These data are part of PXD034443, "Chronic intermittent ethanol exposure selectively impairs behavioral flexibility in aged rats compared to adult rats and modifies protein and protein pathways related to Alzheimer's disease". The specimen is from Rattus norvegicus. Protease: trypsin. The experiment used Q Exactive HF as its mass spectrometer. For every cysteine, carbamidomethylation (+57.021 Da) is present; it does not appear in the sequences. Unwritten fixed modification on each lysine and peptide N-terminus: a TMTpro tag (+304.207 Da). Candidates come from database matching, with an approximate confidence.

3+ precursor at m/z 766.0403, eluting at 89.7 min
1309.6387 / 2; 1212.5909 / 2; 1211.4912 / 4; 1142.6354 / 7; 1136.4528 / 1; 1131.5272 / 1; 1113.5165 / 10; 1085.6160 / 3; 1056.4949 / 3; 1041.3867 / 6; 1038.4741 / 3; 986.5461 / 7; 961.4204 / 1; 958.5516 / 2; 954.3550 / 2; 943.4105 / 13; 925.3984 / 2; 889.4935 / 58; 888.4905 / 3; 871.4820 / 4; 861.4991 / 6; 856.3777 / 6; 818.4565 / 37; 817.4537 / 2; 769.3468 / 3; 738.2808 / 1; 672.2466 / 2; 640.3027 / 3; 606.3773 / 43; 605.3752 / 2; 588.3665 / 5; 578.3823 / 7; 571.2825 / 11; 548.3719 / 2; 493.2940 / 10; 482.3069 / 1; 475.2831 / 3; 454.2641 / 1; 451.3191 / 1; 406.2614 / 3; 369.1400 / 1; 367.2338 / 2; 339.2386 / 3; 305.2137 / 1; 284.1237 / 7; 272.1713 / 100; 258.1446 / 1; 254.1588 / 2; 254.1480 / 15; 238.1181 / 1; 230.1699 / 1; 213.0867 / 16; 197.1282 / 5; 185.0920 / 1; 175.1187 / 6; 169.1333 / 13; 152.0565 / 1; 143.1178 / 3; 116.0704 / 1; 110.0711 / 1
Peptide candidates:
1. TSLPDAPVGISSES(ph)PSDPR, probability 0.98
Molecular formula: C88[13C]7H156N23[15N]2O38P; Calculated monoisotopic mass: 2295.0956 Da; Explained intensity: 93%; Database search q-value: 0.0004
Peak assignments: [(169.1333, "int(PV-CO)"), (175.1187, "y(1)"), (185.0920, "int(PS)"), (197.1282, "int(PV)"), (213.0867, "int(PD)"), (254.1480, "int(PVG)"), (254.1588, "y(2)-H2O"), (258.1446, "int(GIS)"), (272.1713, "y(2)"), (284.1237, "int(PDA)"), (305.2137, "cleaved tag"), (367.2338, "int(PVGI)"), (406.2614, "b(1)"), (454.2641, "int(PVGIS)"), (475.2831, "b(2)-H2O"), (493.2940, "b(2)"), (571.2825, "y(5)"), (578.3823, "a(3)"), (588.3665, "b(3)-H2O"), (606.3773, "b(3)"), (640.3027, "y(6)-H3PO4"), (738.2808, "y(6)"), (769.3468, "y(7)-H3PO4"), (818.4565, "b(5)"), (856.3777, "y(8)-H3PO4"), (861.4991, "a(6)"), (871.4820, "b(6)-H2O"), (889.4935, "b(6)"), (943.4105, "y(9)-H3PO4"), (954.3550, "y(8)"), (958.5516, "a(7)"), (986.5461, "b(7)"), (1041.3867, "y(9)"), (1056.4949, "y(10)-H3PO4"), (1085.6160, "b(8)"), (1113.5165, "y(11)-H3PO4"), (1136.4528, "y(10)-H2O"), (1142.6354, "b(9)"), (1211.4912, "y(11)"), (1212.5909, "y(12)-H3PO4"), (1309.6387, "y(13)-H3PO4")]